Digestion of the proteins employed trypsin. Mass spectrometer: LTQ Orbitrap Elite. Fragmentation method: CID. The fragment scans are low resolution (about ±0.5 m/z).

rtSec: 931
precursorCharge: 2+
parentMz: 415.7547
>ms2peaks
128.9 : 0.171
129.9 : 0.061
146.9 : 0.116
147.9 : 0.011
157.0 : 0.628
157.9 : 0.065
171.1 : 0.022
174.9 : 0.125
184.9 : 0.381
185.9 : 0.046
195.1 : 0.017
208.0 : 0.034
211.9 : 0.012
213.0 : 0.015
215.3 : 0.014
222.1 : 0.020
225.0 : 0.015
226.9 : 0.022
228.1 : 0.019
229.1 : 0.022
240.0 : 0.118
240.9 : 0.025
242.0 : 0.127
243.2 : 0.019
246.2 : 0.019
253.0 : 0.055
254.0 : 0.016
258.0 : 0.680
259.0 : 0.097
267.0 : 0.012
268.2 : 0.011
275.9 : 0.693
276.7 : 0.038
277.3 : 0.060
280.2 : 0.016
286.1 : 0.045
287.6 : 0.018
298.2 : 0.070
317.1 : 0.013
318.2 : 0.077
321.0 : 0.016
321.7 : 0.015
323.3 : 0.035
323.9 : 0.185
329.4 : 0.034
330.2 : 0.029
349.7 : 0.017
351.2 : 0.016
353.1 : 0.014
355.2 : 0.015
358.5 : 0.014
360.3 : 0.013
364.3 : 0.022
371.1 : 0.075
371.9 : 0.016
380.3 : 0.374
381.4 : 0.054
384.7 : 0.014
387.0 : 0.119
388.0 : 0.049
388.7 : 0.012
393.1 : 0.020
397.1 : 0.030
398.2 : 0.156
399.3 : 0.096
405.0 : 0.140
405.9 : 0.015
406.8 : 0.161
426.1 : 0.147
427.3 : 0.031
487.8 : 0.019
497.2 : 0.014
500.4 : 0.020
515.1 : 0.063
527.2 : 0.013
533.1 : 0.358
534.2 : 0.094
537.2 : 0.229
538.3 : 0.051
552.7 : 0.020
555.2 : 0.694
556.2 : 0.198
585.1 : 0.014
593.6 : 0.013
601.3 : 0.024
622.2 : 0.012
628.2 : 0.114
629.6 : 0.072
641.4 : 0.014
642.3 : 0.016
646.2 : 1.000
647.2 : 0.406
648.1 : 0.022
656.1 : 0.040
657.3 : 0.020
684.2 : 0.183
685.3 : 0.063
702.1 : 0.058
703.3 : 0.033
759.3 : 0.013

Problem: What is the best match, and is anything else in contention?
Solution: ALLKEEK [high, 99%]

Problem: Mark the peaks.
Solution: 146.9 y_1 +K; 275.9 y_2 +E; 405.0 y_3 +E; 533.1 y_4 +K; 646.2 y_5 +L; 380.3 y_6 2+ +L; 184.9 b_2 +AL; 426.1 b_4 +LK; 555.2 b_5 +E; 684.2 b_6 +E; 128.9 y_1-H2O; 387.0 y_3-H2O; 515.1 y_4-H2O; 628.2 y_5-H2O; 537.2 b_5-H2O; 157.0 a_2; 398.2 a_4; 258.0 y_2-H2O or y_4-H2O 2+; 406.8 parent-H2O 2+; 405.9 y_3 isotope; 427.3 b_4 isotope; 534.2 y_4 isotope; 556.2 b_5 isotope; 647.2 y_5 isotope; 685.3 b_6 isotope

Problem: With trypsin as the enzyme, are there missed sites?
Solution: 1, namely after K4.

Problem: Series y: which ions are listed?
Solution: y1, y2, y3, y4, y5 and y6.

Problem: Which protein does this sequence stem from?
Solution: Arginine repressor (argR, P0A6D1), residues 16 to 22.